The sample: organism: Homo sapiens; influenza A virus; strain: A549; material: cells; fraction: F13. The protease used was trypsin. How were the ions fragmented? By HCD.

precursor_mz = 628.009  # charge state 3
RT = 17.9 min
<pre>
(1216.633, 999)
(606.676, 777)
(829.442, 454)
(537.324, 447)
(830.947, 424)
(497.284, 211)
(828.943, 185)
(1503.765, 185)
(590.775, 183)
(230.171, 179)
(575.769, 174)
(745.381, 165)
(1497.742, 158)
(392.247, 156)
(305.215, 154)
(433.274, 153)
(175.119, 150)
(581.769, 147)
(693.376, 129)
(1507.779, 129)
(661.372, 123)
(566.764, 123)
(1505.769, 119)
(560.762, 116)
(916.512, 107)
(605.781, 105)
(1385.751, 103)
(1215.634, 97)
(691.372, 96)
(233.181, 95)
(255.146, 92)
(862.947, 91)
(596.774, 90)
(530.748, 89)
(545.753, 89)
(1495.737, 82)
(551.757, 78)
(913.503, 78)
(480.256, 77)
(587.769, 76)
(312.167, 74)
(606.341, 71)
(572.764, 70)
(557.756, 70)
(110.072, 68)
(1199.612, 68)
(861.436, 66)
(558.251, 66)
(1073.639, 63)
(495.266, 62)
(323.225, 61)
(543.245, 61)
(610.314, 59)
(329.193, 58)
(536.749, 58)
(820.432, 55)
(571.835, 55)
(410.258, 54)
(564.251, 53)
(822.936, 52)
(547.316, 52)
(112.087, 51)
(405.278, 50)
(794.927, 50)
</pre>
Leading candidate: [+304.2071]-QGGM[+15.9949]DGSK[+304.2071]PAGPR
Estimated probability: 99%
Mods: a TMTpro tag on the N-terminus, oxidation on M4 and a TMTpro tag on K8 | Molecular formula: C66[13C]14H134N20[15N]4O25S | Calculated mass: 1881.0024 Da | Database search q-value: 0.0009 | Residues whose order the peaks leave open: M4-D5, G6-K8, P9-A10, G11-P12
Matched peaks:
<pre>
(1216.633, 999) [unassigned]
(606.676, 777) [p-64(3+)]
(829.442, 454) [unassigned]
(537.324, 447) [y8(2+)]
(830.947, 424) [unassigned]
(497.284, 211) [y5]
(828.943, 185) [unassigned]
(1503.765, 185) [unassigned]
(590.775, 183) [unassigned]
(230.171, 179) [unassigned]
(575.769, 174) [unassigned]
(745.381, 165) [b5-64]
(1497.742, 158) [unassigned]
(392.247, 156) [unassigned]
(305.215, 154) [whole tag]
(433.274, 153) [b1]
(175.119, 150) [y1]
(581.769, 147) [unassigned]
(693.376, 129) [b8(2+)]
(1507.779, 129) [unassigned]
(661.372, 123) [unassigned]
(566.764, 123) [unassigned]
(1505.769, 119) [unassigned]
(560.762, 116) [unassigned]
(916.512, 107) [unassigned]
(605.781, 105) [unassigned]
(1385.751, 103) [y12-64]
(1215.634, 97) [unassigned]
(691.372, 96) [unassigned]
(233.181, 95) [unassigned]
(255.146, 92) [y2-17]
(862.947, 91) [unassigned]
(596.774, 90) [unassigned]
(530.748, 89) [unassigned]
(545.753, 89) [unassigned]
(1495.737, 82) [unassigned]
(551.757, 78) [unassigned]
(913.503, 78) [unassigned]
(480.256, 77) [y5-17]
(587.769, 76) [unassigned]
(312.167, 74) [y3-17]
(606.341, 71) [unassigned]
(572.764, 70) [unassigned]
(557.756, 70) [unassigned]
(110.072, 68) [unassigned]
(1199.612, 68) [unassigned]
(861.436, 66) [unassigned]
(558.251, 66) [unassigned]
(1073.639, 63) [y8]
(495.266, 62) [unassigned]
(323.225, 61) [unassigned]
(543.245, 61) [unassigned]
(610.314, 59) [unassigned]
(329.193, 58) [y3]
(536.749, 58) [unassigned]
(820.432, 55) [unassigned]
(571.835, 55) [unassigned]
(410.258, 54) [unassigned]
(564.251, 53) [unassigned]
(822.936, 52) [unassigned]
(547.316, 52) [b3]
(112.087, 51) [Imm-R-17]
(405.278, 50) [a1]
(794.927, 50) [unassigned]
</pre>